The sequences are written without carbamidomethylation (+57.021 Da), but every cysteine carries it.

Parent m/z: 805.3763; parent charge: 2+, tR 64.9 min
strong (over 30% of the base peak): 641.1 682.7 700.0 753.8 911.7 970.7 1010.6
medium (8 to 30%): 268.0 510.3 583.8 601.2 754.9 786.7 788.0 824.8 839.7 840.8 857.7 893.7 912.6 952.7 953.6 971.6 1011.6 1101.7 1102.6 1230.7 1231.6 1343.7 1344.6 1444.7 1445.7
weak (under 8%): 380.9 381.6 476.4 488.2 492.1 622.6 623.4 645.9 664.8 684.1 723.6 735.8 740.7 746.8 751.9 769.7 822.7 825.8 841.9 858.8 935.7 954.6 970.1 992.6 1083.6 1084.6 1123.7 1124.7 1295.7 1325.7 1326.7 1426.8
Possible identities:
* NAEGDIVSAIMELTM[Oxidation] - secure
Matched intensity: 62%
Bonds covered: 11 of 14
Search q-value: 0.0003
Organism: Chlamydomonas reinhardtii
Ions assigned:
911.7,y8
970.7,b10
753.8,y6
1010.6,y9
1343.7,b13
971.6,b10+i
857.7,b9
912.6,y8+i
1101.7,b11
1230.7,b12
1444.7,b14
1344.6,b13+i
953.6,b10-NH3
1445.7,b14+i
824.8,y7
1011.6,y9+i
839.7,b9-H2O
1231.6,b12+i
1102.6,b11+i
754.9,y6+i
952.7,b10-H2O
786.7,b8
992.6,y9-H2O
858.8,b9+i
1123.7,y10
623.4,y5-NH3
1295.7,y12
954.6,b10-NH3+i
1084.6,b11-NH3
825.8,y7+i
1326.7,b13-NH3
1124.7,y10+i
1426.8,b14-H2O
1325.7,b13-H2O
1083.6,b11-H2O

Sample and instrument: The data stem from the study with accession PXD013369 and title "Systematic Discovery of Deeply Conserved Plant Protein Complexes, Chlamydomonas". The biological source of the sample is Chlamydomonas reinhardtii. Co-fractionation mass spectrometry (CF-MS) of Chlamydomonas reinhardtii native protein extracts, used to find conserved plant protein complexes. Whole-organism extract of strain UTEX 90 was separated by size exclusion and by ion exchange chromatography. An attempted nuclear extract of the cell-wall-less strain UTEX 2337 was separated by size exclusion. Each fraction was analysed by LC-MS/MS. Experimental condition: run type: fraction series; material: whole cells; fraction: 50. The digesting enzyme was trypsin. Note that fragmentation was by CID. Fragment m/z values are accurate only to about 0.5.